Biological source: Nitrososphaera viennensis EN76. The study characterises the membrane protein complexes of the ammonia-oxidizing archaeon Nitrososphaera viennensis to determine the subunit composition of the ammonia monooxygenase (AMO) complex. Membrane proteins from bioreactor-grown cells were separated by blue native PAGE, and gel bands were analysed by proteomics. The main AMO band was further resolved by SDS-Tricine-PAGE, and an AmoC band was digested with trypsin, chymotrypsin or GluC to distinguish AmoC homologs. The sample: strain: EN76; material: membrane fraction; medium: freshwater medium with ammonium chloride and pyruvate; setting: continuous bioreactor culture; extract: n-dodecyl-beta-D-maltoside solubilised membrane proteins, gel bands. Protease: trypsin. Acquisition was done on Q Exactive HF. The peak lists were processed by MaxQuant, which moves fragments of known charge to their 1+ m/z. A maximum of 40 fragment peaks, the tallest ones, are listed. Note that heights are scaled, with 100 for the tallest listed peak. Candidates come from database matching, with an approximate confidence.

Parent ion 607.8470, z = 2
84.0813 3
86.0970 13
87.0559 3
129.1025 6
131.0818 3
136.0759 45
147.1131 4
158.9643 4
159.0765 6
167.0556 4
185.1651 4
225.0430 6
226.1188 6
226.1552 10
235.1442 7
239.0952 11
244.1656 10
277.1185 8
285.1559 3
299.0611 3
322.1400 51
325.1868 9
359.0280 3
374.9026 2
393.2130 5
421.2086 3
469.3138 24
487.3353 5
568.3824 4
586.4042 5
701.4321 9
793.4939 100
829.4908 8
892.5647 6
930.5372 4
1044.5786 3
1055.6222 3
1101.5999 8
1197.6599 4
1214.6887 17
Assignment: LGNTQDVALRK [90%]
Calculated monoisotopic mass: 1213.6779 Da
Precursor error: +1.3 ppm
Explained intensity: 21%
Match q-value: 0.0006
Taxon: Nitrososphaera viennensis
Neutral mass: 1213.679 Da
Termini: one end was not made by the enzyme
Stretches of unproven order: A8-R10
Peak annotations:
mz,ion
1214.6887,prec
86.0970,L/I immonium
701.4321,y6
1101.5999,y10
829.4908,y7
129.1025,y1-H2O
487.3353,y4
586.4042,y5
930.5372,y8
147.1131,y1
87.0559,N immonium
1044.5786,y9
84.0813,K-NH3 immonium
285.1559,b3